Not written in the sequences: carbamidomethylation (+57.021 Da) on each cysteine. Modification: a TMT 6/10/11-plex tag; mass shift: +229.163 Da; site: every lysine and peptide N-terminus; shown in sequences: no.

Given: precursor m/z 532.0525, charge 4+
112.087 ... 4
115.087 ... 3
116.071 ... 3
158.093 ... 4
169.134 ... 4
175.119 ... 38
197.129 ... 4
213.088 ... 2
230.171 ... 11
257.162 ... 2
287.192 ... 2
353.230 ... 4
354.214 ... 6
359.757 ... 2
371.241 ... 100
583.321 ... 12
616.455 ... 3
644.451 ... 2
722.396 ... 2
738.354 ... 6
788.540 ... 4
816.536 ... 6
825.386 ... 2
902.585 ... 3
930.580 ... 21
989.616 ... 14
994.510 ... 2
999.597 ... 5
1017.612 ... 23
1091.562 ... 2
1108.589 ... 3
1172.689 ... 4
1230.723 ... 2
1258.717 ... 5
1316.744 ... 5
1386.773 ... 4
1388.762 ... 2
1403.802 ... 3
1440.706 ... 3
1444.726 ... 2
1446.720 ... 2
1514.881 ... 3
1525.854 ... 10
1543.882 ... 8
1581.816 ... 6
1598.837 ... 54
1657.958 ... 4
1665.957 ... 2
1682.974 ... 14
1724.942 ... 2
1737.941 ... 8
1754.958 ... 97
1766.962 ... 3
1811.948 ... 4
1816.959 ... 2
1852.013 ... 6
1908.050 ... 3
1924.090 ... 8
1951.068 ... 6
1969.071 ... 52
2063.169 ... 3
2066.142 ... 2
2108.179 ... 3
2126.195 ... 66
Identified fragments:
112.087 immonium R-NH3
158.093 y1-NH3
169.134 int(PV-CO)
175.119 y1
197.129 int(PV)
213.088 int(PD)
230.171 intact tag
257.162 y2-NH3
287.192 b1
353.230 y3-H2O
354.214 y3-NH3
371.241 y3
583.321 y5
616.455 a2
644.451 b2
722.396 y6-NH3
788.540 a4
816.536 b4
902.585 a5
930.580 b5
989.616 a6
994.510 y10-NH3
999.597 b6-H2O
1017.612 b6
1091.562 y11-NH3
1108.589 y11
1230.723 a9
1258.717 b9
1386.773 b11
1525.854 b12-NH3
1737.941 b14-NH3
1754.958 b14
1852.013 b15
1951.068 b16
Match: GKTANSPGSGARPDPVR
Confidence: 0.99
Elemental formula: C84[13C]8H155N27[15N]2O28; Precursor mass error: +0.2 ppm; Explained intensity: 61%; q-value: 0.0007; Protein match: Probable ATP-dependent RNA helicase DDX10 (DDX10, Q13206); Protein positions: 2-18; Residues whose order the peaks leave open: T3-A4, P7-S9, G10-A11, P13-D14

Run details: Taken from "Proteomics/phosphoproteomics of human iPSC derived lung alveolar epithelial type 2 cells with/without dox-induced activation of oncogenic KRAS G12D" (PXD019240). Taxonomy: Homo sapiens. Experimental condition: strain: iPSC line with NKX2-1 GFP and SFTPC tdTomato reporters; material: iPSC-derived alveolar epithelial type 2 cells; genotype: doxycycline-inducible KRAS G12D in AAVS1; extract: whole proteome; tmt mix: doxycycline vs vehicle. The peptides come from proteins digested with trypsin. Instrument: Q Exactive HF-X. Fragments with a clear isotope pattern were recalculated as singly charged ions.